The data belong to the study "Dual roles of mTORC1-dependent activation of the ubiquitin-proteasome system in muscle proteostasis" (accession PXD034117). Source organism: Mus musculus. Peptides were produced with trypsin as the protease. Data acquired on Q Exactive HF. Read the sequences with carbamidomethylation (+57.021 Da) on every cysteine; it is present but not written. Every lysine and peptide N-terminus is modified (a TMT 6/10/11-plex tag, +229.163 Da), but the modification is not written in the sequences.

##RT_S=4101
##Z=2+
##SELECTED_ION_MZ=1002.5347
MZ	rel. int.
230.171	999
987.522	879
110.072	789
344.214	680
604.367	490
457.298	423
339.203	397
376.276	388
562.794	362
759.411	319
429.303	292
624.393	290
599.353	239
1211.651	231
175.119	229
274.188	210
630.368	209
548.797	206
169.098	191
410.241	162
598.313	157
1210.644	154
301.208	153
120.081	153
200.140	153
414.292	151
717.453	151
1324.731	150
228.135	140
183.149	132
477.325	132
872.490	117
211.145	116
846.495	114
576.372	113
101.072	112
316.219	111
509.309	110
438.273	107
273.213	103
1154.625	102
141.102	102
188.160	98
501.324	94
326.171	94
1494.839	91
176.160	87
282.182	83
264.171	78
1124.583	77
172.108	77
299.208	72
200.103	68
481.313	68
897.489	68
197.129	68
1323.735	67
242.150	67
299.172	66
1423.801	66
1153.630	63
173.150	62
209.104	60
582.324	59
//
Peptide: NIFIECTGTDFTK (firm)
Formula: C84[13C]8H144N18[15N]2O27S
Mass error: +5.4 ppm
Matched intensity: 35%
Bonds covered: 9 of 12
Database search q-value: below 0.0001
Protein match: Phenylalanine--tRNA ligase beta subunit (Farsb, Q9WUA2)
Protein's organism: Mus musculus
Measured neutral mass: 2003.055 Da
Assigned peaks:
376.276	y1
477.325	y2
624.393	y3
897.489	y6
344.214	b1
457.298	b2
604.367	b3
717.453	b4
846.495	b5
316.219	a1
429.303	a2
576.372	a3
120.081	immonium F
230.171	tag ion
Probable co-eluting peptide: AISEELDHALNDM(+15.99)TSI (2+), giving b2 414.292, b3 501.324, b4 630.368, b5 759.411, b6 872.490, b7 987.522, b8 1124.583